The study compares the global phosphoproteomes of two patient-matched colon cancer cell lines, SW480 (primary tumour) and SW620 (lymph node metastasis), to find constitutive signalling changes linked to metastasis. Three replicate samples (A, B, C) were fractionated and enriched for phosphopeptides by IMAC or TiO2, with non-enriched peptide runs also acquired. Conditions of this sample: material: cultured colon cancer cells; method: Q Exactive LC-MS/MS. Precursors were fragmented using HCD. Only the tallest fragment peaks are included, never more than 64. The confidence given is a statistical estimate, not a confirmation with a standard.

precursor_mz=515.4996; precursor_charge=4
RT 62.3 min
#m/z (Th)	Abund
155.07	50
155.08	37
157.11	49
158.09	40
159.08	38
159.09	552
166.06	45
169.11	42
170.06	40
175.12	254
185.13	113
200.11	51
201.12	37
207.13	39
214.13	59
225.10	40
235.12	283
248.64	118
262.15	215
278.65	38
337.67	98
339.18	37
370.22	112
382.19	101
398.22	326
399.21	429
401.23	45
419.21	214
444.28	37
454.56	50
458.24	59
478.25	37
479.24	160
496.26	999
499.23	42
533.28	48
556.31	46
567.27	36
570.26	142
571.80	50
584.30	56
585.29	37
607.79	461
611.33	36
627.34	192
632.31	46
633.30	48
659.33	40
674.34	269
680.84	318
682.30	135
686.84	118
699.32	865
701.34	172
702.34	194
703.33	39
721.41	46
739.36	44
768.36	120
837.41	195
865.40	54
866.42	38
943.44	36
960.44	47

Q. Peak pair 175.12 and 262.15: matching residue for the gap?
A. Gap 87.03: serine (S), residue mass 87.03.

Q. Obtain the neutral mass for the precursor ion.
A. 2057.969 Da, from (m/z − 1.00728) × 4.

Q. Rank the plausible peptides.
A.
* RGPSWDPFRDWYPHSR (99%)

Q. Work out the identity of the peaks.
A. y4 = 496.26; b6 = 699.32; imm(W) = 159.09; b10²⁺ = 607.79; y3 = 399.21; b4 = 398.22; y10²⁺ = 680.84; int. PH = 235.12; y1 = 175.12; y2 = 262.15; int. FRD = 419.21; int. PFRDW = 702.34; y4-NH3 = 479.24; b6-NH3 = 682.30; y4²⁺ = 248.64; a4 = 370.22; y3-NH3 = 382.19; b2 = 214.13; b5 = 584.30; int. PFRDWY = 865.40; y3²⁺ = 200.11; y1-H2O = 157.11; y7 = 960.44; y9²⁺ = 632.31; int. PFR = 401.23; int. HS = 225.10; y1-NH3 = 158.09; y5 = 659.33; int. PH-CO = 207.13; y4-H2O = 478.25; int. GP = 155.08; b5-NH3 = 567.27; b8 = 943.44

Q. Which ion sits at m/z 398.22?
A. mz=398.22; ion=b4; description=the first 4 residues (RGPS), charge 1+

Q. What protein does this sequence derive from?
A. Heat shock protein beta-1 (HSPB1, P04792), residues 12 to 27.

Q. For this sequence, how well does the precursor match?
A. Taking 515.4975 as the calculated m/z, the error equals +4.1 ppm.

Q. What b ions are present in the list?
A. b2, b4, b5, b6, b8 and b10.